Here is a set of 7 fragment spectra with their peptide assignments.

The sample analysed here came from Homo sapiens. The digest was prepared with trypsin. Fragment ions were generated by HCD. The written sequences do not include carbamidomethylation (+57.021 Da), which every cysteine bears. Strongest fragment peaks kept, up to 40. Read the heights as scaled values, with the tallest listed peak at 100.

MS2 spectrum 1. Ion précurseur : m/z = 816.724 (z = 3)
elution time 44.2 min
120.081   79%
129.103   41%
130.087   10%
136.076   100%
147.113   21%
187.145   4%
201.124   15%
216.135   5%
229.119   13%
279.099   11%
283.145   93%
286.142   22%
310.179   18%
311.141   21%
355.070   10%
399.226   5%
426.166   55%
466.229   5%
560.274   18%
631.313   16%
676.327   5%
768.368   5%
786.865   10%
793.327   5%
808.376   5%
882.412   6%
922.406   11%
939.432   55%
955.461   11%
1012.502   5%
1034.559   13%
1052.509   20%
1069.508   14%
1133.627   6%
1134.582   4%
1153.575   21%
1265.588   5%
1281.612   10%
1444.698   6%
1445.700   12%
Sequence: FYDLSSKYYQTIGNHASYYK
Posterior probability: 0.99
Runners-up: none close
Explained intensity: 86%; Measured neutral mass: 2447.150 Da
What each peak is: imm. F 120.081, y1-H2O 129.103, y1-NH3 130.087, imm. Y 136.076, y1 147.113, int LS 201.124, int SK 216.135, int DL 229.119, int YD 279.099, a2 283.145, y2 310.179, b2 311.141, b3 426.166, int SSKY 466.229, y4 560.274, y5 631.313, y6 768.368, y7 882.412, y8-NH3 922.406, y8 939.432, y16²⁺ 955.461, y9 1052.509, y18²⁺ 1069.508, y10 1153.575, y11 1281.612, y12 1444.698

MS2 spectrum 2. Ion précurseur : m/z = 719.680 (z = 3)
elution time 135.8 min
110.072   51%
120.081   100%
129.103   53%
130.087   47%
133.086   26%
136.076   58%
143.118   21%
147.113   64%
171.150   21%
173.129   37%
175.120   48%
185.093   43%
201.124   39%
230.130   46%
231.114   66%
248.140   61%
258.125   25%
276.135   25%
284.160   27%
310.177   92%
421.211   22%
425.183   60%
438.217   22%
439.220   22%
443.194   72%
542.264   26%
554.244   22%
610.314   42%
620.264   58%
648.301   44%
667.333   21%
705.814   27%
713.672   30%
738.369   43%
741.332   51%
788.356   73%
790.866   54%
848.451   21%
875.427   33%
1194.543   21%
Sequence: QFTTVVADTGDFHAIDEYK
Posterior probability: 0.99
Runners-up: none close
Explained intensity: 62%; Measured neutral mass: 2156.018 Da
What each peak is: imm. H 110.072, imm. F 120.081, y1-H2O 129.103, y1-NH3 130.087, imm. Y 136.076, y1 147.113, int TV-CO 173.129, int TV 201.124, a2 248.140, b2-H2O 258.125, b2 276.135, y2 310.177, y3-H2O 421.211, y7²⁺ 438.217, y3 439.220, y4 554.244, y11²⁺ 648.301, y5 667.333, y12²⁺ 705.814, prec-H2O³⁺ 713.672, y6 738.369, y13²⁺ 741.332, y14²⁺ 790.866, y7 875.427, y10 1194.543

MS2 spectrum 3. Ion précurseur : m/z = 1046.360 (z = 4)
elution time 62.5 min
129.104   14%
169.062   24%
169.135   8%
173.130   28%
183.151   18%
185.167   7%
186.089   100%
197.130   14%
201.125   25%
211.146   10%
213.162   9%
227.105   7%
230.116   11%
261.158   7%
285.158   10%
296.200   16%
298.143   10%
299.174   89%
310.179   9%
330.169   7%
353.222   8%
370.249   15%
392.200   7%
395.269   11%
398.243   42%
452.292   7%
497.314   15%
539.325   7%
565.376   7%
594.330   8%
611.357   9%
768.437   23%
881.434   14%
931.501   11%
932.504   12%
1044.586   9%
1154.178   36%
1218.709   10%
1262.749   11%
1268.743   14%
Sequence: GQLVVNPEALKILSAITQPVVVVAIVGLYRTGKSYLMNK
Posterior probability: 0.90
Runners-up: none close
Explained intensity: 79%; Measured neutral mass: 4181.411 Da
What each peak is: y1-H2O 129.104, b2-NH3 169.062, int PV-CO 169.135, int LS-CO 173.130, int LV-CO 185.167, b2 186.089, int PV 197.130, int LS 201.125, int LV 213.162, int PE 227.105, int TQ 230.116, y2 261.158, int PVV 296.200, int PEA 298.143, b3 299.174, a4 370.249, y3 392.200, int PVVV 395.269, b4 398.243, b5 497.314, int PEALK 539.325, int PVVVVA 565.376, b6-NH3 594.330, b6 611.357, y21²⁺ 1154.178, b12 1262.749, y23²⁺ 1268.743

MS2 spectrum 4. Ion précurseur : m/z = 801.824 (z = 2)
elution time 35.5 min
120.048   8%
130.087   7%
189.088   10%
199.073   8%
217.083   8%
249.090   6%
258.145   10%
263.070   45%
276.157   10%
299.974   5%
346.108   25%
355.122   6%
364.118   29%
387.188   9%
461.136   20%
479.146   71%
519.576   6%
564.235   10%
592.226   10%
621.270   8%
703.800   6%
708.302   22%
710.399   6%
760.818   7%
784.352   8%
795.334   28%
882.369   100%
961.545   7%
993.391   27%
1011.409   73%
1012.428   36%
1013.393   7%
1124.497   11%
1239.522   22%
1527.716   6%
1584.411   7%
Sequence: DTM(ox)DLESSSSEEEK
Posterior probability: 0.99
Runners-up: none close
Explained intensity: 83%; Measured neutral mass: 1601.633 Da
What each peak is: y1-NH3 130.087, a2 189.088, b2-H2O 199.073, b2 217.083, int TM(ox) 249.090, y2-H2O 258.145, int M(ox)D 263.070, y2 276.157, b3-H2O 346.108, b3 364.118, y3-H2O 387.188, b4-H2O 461.136, b4 479.146, a5 564.235, b5 592.226, y5 621.270, y6 708.302, y7 795.334, y8 882.369, y9-H2O 993.391, y9 1011.409, y10 1124.497, y11 1239.522

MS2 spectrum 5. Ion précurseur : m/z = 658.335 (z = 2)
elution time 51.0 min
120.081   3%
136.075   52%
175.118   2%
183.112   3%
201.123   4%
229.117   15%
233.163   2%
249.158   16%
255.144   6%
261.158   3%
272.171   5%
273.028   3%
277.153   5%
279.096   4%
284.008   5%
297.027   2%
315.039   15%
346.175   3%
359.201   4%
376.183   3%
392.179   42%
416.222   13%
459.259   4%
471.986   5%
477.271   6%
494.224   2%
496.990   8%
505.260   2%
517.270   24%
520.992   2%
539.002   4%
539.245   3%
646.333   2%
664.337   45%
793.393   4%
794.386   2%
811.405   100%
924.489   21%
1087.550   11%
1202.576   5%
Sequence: LDYIFFTGSPR
Posterior probability: 0.99
Runners-up: none close
Explained intensity: 87%; Measured neutral mass: 1314.655 Da
What each peak is: imm. F 120.081, imm. Y 136.075, y1 175.118, a2 201.123, b2 229.117, int IF-CO 233.163, int YI-CO 249.158, y2-NH3 255.144, int IF 261.158, y2 272.171, int YI 277.153, int DY 279.096, y3 359.201, b3 392.179, y4 416.222, a4 477.271, b4 505.260, y5 517.270, int DYIF 539.245, y6-H2O 646.333, y6 664.337, y7-H2O 793.393, y7 811.405, y8 924.489, y9 1087.550, y10 1202.576

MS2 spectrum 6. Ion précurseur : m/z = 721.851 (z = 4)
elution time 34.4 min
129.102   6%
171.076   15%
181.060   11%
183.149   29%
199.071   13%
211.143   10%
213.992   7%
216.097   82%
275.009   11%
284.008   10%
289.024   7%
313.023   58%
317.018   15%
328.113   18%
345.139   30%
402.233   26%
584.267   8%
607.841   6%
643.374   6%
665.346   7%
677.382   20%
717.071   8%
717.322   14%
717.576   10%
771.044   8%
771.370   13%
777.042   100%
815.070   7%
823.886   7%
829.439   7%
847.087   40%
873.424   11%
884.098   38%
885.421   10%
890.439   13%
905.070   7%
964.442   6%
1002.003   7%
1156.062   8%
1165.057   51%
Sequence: SQEPIPDDQKVSDDDKEKGEGALPTGK with an M+1 precursor
Posterior probability: 0.90
Runners-up: none close
Explained intensity: 63%; Measured neutral mass: 2883.375 Da (M+1 peak)
What each peak is: y1-H2O 129.102, int PI-CO 183.149, b2-NH3 199.071, int PI 211.143, b2 216.097, b3-NH3 328.113, b3 345.139, y4 402.233, int PDDQK 584.267, y12²⁺ 607.841, y7 643.374, y13²⁺ 665.346, y15-H2O²⁺ 771.370, y22³⁺ 777.042, y16²⁺ 823.886, y9 829.439, y24³⁺ 847.087, y17²⁺ 873.424, y22-H2O²⁺ 1156.062, y22²⁺ 1165.057

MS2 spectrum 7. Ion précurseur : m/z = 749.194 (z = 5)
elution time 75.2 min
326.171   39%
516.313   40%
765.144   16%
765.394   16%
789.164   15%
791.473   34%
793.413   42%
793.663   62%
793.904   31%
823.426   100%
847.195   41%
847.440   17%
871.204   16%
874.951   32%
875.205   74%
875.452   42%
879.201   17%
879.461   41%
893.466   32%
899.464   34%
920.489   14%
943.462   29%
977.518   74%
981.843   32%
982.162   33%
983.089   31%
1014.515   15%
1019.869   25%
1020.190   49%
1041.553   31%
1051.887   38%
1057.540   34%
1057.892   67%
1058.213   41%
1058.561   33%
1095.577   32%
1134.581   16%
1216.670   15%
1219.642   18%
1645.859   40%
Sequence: NIETIINTFHQYSVKLGHPDTLNQGEFKELVR with an M+1 precursor
Posterior probability: 0.90
Runners-up: none close
Explained intensity: 27%; Measured neutral mass: 3740.934 Da (M+1 peak)
What each peak is: y4 516.313, y6 791.473, y14²⁺ 823.426, b23³⁺ 879.461, y16²⁺ 920.489, y25³⁺ 981.843, y26³⁺ 1019.869, y27³⁺ 1057.540, y10 1219.642, y14 1645.859